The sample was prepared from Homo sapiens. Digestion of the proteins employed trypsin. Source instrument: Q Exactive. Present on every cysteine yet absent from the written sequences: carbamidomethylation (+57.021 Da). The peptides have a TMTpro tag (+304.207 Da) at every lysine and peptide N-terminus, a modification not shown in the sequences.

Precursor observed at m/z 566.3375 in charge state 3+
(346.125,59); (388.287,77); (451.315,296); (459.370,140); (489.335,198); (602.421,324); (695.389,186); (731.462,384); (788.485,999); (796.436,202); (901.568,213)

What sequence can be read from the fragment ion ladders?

The 3+ precursor at m/z 566.3375 corresponds to a neutral mass of 1695.991 Da.

y series, C-terminal residue first, counted from water plus a proton (19.018):
y1 451.315: +432.297 = K(+304.21)
y3 695.389: +244.074 = a gap that could be D + E, or M(+15.99) + P
y4 796.436: +101.047 = T
Between the last y ion and the whole peptide (MH+): 900.56 = a gap that this step does not resolve

b ladder, starting at 1.007 for a proton, read from the N-terminus:
b2 489.335: +488.328 = a gap that could be A + L/I, after taking off the terminal +304.21
b3 602.421: +113.086 = L/I
b4 731.462: +129.041 = E
b5 788.485: +57.023 = G
b6 901.568: +113.083 = L/I

Partial sequence: <gap 488.328>LEGLT<gap 244.074>K. Any L could be I.

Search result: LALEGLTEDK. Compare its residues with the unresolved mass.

488.328 Da is (tmtpro)-LA, whose residues add up to 488.328.
244.074 Da is ED, whose residues add up to 244.070.
Peptide mass: 1695.990 Da (calculated).

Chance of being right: 0.99
Annotated peaks: 346.125 internal TED | 451.315 y1 | 489.335 b2 | 602.421 b3 | 695.389 y3 | 731.462 b4 | 788.485 b5 | 796.436 y4 | 901.568 b6